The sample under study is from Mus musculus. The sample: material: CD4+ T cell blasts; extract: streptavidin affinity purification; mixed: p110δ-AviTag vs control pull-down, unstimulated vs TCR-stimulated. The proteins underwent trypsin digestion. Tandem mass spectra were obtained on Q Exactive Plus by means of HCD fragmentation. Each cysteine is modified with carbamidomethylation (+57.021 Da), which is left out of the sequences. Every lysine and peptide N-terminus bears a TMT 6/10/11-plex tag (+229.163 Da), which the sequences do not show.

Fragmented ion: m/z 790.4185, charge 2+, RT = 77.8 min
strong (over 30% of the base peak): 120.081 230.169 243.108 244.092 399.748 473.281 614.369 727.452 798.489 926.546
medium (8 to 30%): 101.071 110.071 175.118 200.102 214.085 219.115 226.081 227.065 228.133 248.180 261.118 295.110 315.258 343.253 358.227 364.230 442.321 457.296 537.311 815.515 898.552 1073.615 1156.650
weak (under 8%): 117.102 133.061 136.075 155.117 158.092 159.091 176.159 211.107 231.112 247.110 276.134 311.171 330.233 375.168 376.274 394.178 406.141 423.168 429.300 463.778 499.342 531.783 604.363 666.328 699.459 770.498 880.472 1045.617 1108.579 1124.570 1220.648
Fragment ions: 101.071 (immonium Q), 120.081 (immonium F), 133.061 (y1), 200.102 (int AQ), 219.115 (int M(ox)V-28), 228.133 (int VQ), 230.169 (intact tag), 243.108 (y2-18), 244.092 (y2-17), 247.110 (int M(ox)V), 261.118 (y2), 276.134 (int QF), 295.110 (int FM(ox)), 315.258 (a1), 343.253 (b1), 375.168 (int M(ox)VQ), 394.178 (int FM(ox)V), 423.168 (int QFM(ox)), 442.321 (b2), 499.342 (b3), 614.369 (b4), 699.459 (a5), 727.452 (b5), 770.498 (a6), 798.489 (b6), 898.552 (a7), 926.546 (b7), 1045.617 (a8), 1073.615 (b8), 1156.650 (b9-64), 1220.648 (b9)
Peptide call: IVGDLAQFM(ox)VQN
Estimated probability: 99%
Modified residues: oxidation on M9; Precursor mass error: -3.4 ppm; Intensity explained: 69%; Cleavages seen: 11 of 11; Precursor neutral mass: 1578.822 Da; Specificity: one end was not made by the enzyme; Order taken from the database: none